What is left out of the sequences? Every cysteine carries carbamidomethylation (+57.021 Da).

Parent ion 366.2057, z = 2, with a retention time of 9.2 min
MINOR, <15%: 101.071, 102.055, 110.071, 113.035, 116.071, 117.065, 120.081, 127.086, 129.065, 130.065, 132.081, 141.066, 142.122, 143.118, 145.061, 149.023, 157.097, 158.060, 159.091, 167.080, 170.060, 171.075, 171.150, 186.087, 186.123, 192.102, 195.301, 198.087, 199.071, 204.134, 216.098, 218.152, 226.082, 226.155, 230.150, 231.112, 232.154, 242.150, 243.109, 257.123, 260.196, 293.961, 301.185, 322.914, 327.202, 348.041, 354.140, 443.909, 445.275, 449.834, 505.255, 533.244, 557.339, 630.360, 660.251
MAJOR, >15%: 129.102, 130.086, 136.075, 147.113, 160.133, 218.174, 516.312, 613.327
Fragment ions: y1 +K (147.113), y2 +I (260.196), y4 +GQ (445.275), y5 +A (516.312), y6 +N (630.360), b2 +TN (216.098), y1-H2O (129.102), y1-NH3 (130.086), y6-NH3 (613.327), b2-H2O (198.087), b2-NH3 (199.071), NAG internal (243.109), AGQ internal (257.123), Q immonium (101.071)
Likeliest peptide: TNAGQIK [confident, 98%]
Modified residues: none
Molecular formula: C30H54N10O11
Calculated mass: 730.3974 Da
Precursor error: -0.7 ppm
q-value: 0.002
Source protein: Enolase (eno, P37869)
Location: 384-390
Taxon: Bacillus subtilis
Observed mass: 730.397 Da
Peptide ends: one end was not made by the enzyme
Residues whose order the peaks leave open: G4-Q5

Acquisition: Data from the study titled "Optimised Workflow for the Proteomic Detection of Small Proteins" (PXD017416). In terms of species, the sample is from Bacillus subtilis subsp. subtilis str. 168. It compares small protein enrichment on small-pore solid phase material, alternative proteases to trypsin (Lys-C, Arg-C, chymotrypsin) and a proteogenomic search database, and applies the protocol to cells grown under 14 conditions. Protease for the digest: trypsin. Fragmentation: HCD.